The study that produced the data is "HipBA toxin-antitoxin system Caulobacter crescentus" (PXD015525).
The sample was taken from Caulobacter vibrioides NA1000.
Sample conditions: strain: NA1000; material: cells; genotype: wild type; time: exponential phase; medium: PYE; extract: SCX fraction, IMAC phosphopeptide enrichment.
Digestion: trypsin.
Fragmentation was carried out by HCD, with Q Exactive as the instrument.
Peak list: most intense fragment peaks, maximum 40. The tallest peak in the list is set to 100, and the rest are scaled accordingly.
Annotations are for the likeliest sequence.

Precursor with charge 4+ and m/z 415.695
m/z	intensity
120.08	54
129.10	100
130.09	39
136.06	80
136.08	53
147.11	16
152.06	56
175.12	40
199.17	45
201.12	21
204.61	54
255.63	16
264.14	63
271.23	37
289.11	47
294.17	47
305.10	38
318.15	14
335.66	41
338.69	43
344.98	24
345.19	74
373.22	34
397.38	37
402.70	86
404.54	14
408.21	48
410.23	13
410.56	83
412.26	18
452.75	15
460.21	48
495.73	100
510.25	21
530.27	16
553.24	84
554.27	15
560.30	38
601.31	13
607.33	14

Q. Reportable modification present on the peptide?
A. Nope.

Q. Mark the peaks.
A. 175.12 y(1), 345.19 y(6)^2, 402.70 y(7)^2, 460.21 y(8)^2, 495.73 y(9)^2, 553.24 y(10)^2, 294.17 b(2), 408.21 b(3), 204.61 b(3)^2, 335.66 b(5)^2, 530.27 y(4)-NH3, 120.08 imm(F)

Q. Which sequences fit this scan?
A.
1. RHNFDADDAAERSR (99%)

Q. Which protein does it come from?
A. Uncharacterized protein (CCNA_01717, A0A0H3C8N0), residues 60 to 73.